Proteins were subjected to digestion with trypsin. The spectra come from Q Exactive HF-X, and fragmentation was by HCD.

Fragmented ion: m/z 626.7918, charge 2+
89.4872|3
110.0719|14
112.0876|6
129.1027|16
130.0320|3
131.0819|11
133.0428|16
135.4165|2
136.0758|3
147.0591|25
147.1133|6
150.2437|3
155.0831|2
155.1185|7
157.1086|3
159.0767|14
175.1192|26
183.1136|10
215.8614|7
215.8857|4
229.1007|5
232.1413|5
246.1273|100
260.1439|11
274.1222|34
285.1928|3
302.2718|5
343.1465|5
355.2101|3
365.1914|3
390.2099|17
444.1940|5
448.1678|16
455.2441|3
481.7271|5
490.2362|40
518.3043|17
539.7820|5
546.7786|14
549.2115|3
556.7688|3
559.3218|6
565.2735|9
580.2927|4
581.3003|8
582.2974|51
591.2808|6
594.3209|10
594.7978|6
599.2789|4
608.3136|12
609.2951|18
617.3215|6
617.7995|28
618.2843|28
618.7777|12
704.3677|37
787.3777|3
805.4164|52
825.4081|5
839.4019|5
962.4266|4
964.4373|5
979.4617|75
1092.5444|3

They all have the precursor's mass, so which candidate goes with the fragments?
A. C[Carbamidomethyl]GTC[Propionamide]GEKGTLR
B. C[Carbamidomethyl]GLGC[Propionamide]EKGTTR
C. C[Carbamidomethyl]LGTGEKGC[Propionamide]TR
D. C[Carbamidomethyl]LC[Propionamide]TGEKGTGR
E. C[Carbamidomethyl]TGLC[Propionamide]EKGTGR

(D)

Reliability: 90%
Peaks accounted for: 246.1273: a2+ | 979.4617: y9+ | 805.4164: y8+ | 490.2362: y9++ | 704.3677: y7+ | 274.1222: b2+ | 618.2843: precursor-NH3++ | 175.1192: y1+ | 390.2099: y4+ | 518.3043: y5+ | 448.1678: b3+ | 133.0428: a1+ | 159.0767: TG internal | 546.7786: y10++ | 131.0819: TG-CO internal | 112.0876: immonium R-NH3 | 232.1413: y2+ | 549.2115: b4+ | 1092.5444: y10+ | 157.1086: y1-H2O+